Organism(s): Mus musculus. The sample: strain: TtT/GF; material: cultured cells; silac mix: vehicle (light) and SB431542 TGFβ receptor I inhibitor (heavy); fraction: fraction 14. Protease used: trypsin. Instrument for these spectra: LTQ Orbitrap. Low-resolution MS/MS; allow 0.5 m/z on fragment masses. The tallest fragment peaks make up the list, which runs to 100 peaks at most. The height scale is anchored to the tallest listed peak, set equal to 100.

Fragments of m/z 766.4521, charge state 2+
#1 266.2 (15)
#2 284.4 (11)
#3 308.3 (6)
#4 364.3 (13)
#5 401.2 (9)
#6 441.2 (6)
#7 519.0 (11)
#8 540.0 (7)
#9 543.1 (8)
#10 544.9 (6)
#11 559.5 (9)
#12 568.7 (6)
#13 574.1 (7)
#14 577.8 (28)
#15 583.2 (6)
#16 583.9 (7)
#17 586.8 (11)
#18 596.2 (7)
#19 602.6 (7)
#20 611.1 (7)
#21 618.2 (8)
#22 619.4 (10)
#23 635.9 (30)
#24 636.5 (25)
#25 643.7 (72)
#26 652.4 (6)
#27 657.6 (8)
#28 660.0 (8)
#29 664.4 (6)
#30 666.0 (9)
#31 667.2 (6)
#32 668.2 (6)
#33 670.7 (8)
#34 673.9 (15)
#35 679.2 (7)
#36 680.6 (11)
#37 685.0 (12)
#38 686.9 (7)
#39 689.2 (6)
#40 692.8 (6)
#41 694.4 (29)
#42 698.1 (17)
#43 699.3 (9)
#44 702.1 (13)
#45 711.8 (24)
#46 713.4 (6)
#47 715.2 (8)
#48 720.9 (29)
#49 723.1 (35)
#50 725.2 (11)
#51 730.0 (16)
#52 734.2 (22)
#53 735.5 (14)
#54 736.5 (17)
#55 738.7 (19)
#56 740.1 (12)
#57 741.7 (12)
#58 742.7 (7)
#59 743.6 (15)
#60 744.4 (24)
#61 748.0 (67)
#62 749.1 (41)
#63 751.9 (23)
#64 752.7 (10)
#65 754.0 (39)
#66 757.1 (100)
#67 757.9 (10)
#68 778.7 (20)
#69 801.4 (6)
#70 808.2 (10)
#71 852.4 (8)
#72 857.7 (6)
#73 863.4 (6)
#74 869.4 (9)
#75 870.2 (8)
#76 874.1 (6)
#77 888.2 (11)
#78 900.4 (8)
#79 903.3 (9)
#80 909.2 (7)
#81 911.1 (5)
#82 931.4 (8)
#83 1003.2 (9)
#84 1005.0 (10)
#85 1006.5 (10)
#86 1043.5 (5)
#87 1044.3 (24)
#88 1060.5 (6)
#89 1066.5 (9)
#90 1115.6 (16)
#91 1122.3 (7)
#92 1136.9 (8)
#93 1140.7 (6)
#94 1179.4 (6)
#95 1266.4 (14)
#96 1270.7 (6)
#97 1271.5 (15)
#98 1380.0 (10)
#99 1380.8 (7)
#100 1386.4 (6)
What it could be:
1) FLVQNIHTLAELK[+6.0201] [99%]
Modifications: a heavy SILAC label on K13
Formula: C65[13C]6H116N18O19
Calculated monoisotopic mass: 1530.8865 Da
Explained intensity: 18%
Bonds covered: 8 of 12
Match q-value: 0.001
Source protein: Ribosome biogenesis protein BRX1 homolog (Brix1, Q9DCA5)
Position in protein: 141-153
Protein's organism: Mus musculus
Assigned peaks:
mz,ion
266.2,y2
574.1,a5
586.8,y10^2+
636.5,y11^2+
692.8,y12^2+
715.2,b6
757.1,prec-H2O^2+
852.4,b7
1044.3,y9
1066.5,b9
1266.4,b11
1271.5,y11